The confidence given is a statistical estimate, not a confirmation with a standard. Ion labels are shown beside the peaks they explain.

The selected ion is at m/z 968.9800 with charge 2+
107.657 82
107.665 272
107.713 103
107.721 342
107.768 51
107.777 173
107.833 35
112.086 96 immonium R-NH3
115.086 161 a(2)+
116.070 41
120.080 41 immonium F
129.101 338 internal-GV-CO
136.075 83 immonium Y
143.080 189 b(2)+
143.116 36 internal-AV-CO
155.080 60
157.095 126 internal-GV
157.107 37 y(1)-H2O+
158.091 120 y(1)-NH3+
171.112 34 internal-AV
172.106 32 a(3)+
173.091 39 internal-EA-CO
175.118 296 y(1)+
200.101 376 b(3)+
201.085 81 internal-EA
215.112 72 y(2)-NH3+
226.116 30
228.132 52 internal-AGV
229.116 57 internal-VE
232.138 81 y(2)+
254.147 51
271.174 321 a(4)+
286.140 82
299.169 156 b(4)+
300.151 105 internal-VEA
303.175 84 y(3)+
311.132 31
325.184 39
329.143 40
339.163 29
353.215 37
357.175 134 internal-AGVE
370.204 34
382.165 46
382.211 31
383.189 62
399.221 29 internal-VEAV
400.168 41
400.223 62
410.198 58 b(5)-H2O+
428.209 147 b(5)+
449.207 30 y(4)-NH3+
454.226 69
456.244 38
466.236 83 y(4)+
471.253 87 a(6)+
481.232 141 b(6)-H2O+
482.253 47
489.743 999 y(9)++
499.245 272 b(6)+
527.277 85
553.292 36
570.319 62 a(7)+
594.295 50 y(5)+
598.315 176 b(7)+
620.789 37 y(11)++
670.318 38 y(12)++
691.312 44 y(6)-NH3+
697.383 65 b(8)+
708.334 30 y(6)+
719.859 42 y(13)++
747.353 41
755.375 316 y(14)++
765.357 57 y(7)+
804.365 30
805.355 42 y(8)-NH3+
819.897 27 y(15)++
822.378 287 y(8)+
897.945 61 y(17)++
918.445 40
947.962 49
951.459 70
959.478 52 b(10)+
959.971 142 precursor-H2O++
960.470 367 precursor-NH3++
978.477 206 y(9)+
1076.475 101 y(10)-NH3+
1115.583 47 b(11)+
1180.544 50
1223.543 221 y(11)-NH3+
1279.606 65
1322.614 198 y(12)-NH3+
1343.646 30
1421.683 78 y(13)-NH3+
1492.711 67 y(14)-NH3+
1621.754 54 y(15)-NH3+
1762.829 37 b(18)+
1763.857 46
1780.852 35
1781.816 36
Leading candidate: AAGVEAVVFDRGGNQYAGR
Match confidence: 99%
Modifications: none
Chemical formula: C83H129N27O27
Calculated mass: 1935.9551 Da
Error: -5.0 ppm
Explained intensity: 76%
From protein: Large ribosomal subunit protein uL18 (rplR, P46788)
Position in protein: 94-112
Order not shown by the fragments: F9-D10

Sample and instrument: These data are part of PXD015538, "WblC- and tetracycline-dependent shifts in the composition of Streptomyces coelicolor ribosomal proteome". Source organism: Streptomyces coelicolor A3(2). Recorded for this sample: strain: A3(2); material: 70S ribosome fraction; genotype: wblC deletion mutant; treatment: tetracycline; dose: 0.25 µg/ml; time: 2 h. Digestion: trypsin. Instrument used: Q Exactive. Fragmentation used: HCD.